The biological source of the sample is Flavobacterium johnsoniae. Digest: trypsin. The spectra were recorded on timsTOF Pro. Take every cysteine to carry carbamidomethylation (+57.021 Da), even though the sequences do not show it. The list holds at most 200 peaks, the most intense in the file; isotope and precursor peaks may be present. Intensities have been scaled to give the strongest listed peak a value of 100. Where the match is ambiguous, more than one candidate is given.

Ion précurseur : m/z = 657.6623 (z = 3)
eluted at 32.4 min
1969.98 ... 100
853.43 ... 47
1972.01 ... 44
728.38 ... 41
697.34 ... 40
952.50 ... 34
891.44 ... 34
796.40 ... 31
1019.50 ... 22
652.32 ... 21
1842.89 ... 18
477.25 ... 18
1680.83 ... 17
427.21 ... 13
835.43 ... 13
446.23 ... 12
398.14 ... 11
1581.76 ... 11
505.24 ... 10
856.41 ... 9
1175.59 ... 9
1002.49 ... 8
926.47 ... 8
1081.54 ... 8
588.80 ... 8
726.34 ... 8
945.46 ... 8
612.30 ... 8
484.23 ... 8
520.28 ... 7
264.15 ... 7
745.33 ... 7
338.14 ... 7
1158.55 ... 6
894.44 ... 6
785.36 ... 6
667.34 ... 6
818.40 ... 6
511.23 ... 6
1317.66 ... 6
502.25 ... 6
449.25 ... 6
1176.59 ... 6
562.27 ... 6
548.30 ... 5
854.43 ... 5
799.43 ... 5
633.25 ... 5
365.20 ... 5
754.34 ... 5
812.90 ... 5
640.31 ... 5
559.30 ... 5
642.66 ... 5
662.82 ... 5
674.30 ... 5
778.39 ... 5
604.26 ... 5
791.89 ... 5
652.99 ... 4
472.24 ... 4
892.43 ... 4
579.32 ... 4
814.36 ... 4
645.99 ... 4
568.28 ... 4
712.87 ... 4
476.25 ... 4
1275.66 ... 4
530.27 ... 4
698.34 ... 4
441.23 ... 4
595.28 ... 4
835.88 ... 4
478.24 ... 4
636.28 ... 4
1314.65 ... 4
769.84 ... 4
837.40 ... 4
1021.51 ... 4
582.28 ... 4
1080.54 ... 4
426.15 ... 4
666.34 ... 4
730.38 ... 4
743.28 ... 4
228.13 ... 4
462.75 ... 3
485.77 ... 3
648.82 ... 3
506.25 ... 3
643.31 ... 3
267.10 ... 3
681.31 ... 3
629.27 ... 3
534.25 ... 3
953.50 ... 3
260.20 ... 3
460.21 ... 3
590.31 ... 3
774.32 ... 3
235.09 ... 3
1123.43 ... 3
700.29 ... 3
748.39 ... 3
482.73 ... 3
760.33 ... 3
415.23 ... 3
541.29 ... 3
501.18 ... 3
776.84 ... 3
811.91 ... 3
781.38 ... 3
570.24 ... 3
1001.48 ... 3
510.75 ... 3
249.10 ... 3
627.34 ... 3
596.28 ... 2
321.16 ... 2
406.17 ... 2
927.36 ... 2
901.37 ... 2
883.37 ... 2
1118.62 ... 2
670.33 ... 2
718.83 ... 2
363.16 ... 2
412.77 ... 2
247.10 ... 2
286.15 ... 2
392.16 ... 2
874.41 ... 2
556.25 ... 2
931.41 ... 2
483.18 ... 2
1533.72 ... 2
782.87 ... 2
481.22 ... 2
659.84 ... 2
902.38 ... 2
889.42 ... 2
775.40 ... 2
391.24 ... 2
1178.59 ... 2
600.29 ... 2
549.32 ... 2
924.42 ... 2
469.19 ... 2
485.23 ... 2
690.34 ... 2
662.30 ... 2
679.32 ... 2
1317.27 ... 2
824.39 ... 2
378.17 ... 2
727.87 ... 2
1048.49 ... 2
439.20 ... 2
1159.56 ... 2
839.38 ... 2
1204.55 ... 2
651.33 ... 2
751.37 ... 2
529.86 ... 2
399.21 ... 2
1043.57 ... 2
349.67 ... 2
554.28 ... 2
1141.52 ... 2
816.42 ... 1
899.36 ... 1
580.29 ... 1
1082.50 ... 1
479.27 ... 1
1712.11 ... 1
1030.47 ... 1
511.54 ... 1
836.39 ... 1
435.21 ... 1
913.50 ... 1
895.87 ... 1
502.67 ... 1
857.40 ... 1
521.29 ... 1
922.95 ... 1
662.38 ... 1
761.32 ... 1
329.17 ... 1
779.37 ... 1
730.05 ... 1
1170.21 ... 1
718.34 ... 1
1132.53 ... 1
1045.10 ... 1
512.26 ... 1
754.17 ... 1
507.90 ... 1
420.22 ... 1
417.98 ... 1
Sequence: KYGGAYGVGVQYAHEMLK [0.99]
Modifications: none
Intensity explained: 39%
Backbone bonds with an ion: 14 of 17
Neutral mass: 1969.965 Da
Stretches of unproven order: Y2-G3, G4-A5, L17-K18
Fragment assignments: 853.43 [b9], 728.38 [y6], 697.34 [b7], 952.50 [b10], 891.44 [y7], 796.40 [b8], 1019.50 [y8], 1842.89 [y17], 477.25 [b5], 427.21 [b9^2+], 446.23 [y7^2+], 856.41 [b16^2+], 1175.59 [y10], 1002.49 [y8-NH3], 726.34 [b14^2+], 520.28 [y4], 1158.55 [y10-NH3], 511.23 [int(HEML)], 449.25 [a5], 1176.59 [y10 isotope], 854.43 [b9 isotope], 640.31 [b6], 778.39 [b8-H2O], 698.34 [b7 isotope], 1314.65 [b13], 1080.54 [b11], 666.34 [y12^2+], 648.82 [b13-H2O^2+], 953.50 [b10 isotope], 260.20 [y2], 460.21 [b5-NH3], 811.91 [y15^2+], 1001.48 [y8-H2O], 874.41 [y7-NH3], 391.24 [y3], 469.19 [int(AHEM)], 679.32 [b7-H2O], 1159.56 [y10-NH3 isotope], 779.37 [b8-NH3]